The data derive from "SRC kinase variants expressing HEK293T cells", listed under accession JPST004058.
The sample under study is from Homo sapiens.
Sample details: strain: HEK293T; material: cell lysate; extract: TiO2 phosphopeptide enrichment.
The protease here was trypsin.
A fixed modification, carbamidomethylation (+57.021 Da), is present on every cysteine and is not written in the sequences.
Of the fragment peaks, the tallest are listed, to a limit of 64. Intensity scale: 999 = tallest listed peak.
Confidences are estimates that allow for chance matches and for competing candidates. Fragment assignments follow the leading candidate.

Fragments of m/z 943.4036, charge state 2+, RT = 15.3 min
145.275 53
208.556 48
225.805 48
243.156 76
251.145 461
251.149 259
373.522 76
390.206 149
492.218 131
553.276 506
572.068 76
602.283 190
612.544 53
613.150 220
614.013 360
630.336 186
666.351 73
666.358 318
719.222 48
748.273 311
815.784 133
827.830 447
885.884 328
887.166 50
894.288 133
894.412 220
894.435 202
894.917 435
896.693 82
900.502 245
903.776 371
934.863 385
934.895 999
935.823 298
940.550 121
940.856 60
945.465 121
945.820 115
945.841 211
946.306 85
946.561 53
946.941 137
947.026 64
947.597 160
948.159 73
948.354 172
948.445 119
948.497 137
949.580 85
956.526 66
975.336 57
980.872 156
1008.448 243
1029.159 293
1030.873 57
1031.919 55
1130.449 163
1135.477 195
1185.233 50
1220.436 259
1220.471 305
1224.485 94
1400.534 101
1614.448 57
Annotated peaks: y4 (492.218), y9 (1220.436), b2 (251.149), b6 (666.358), b9 (1135.477), precursor-H3PO4(2+) (894.412), precursor-NH3(2+) (934.895), precursor-H3PO4(2+)+i (894.917)
Ranked matches:
* IHTGEKPY(ph)ECVQCGK (strong)
PTMs: phosphorylation on Y8 | Molecular formula: C76H121N22O28PS2 | Theoretical neutral mass: 1884.7900 Da | Matched intensity: 24% | Protein match: Zinc finger protein 24 (ZNF24, P17028) | Location: 328-342